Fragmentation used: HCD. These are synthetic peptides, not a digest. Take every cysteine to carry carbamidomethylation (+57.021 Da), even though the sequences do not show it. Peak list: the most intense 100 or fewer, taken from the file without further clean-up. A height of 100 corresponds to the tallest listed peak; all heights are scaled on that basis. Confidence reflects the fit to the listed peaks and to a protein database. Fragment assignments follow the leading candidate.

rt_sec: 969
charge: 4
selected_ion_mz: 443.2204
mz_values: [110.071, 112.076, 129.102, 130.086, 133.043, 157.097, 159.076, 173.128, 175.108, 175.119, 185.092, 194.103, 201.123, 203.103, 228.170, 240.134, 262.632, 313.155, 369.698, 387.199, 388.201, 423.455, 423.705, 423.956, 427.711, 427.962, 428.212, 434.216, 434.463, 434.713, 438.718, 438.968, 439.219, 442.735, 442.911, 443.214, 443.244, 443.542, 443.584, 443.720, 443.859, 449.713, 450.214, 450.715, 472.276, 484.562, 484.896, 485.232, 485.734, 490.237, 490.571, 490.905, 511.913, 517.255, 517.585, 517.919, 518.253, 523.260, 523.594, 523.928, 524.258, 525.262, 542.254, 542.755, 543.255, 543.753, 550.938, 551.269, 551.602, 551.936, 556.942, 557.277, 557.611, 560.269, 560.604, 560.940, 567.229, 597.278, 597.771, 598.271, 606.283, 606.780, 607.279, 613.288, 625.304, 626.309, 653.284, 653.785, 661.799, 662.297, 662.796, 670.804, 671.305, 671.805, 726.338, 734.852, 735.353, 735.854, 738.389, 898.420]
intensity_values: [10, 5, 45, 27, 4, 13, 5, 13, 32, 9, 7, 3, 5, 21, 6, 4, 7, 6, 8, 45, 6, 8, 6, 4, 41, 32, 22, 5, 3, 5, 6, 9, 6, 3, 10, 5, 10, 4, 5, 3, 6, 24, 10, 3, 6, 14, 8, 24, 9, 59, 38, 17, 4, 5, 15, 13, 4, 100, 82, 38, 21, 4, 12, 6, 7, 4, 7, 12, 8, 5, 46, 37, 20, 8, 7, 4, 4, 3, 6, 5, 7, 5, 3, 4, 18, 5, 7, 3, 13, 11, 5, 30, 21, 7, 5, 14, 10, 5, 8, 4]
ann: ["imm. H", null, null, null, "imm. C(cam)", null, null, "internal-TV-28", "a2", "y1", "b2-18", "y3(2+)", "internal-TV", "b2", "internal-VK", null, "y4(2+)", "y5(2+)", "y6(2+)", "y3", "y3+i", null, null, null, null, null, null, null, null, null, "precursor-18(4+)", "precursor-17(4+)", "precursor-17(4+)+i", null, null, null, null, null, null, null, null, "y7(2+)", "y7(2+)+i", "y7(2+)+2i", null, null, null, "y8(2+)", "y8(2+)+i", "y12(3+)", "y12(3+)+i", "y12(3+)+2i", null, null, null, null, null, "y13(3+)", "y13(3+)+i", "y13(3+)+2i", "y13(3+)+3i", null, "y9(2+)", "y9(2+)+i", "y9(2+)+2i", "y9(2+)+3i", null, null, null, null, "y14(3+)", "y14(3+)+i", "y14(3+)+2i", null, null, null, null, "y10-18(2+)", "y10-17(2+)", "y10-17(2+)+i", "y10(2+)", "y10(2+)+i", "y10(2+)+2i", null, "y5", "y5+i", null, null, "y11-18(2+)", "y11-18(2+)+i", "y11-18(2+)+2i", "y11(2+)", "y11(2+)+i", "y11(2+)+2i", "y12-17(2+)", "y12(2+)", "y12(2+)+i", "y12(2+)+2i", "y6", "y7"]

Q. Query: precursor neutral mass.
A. Mass (neutral) 1768.852 Da, computed as (m/z − 1.00728) × 4.

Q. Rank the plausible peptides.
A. TTVKEQNACLTHPDR
Confidence: confident
Runners-up: none found

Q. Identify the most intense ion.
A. It is y13(3+) at m/z 523.260: the last 13 residues (VKEQNACLTHPDR), charge 3+.

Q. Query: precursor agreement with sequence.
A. Using the theoretical m/z of 443.2204, one obtains an error of -0.1 ppm.